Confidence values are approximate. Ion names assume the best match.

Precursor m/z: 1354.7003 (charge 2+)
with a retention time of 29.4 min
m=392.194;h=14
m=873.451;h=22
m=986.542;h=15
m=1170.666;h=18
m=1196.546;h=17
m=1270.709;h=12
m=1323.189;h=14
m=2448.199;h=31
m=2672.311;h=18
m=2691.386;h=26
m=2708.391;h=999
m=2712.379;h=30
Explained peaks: 1196.546 = y11, 2448.199 = y24, 873.451 = b8, 986.542 = b9, 1170.666 = b11, 2708.391 = p
Possible peptides:
  FISNPNSIILAVTAANTDM[+15.9949]ATSEALK [60%]
Observed mass: 2707.386 Da

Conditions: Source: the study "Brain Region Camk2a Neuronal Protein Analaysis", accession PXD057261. The sample under study is from Mus musculus. Sample conditions: extract: BONCAT-labelled protein enrichment (DBCO beads). The peptides result from digestion with trypsin. Instrument of acquisition: timsTOF Pro.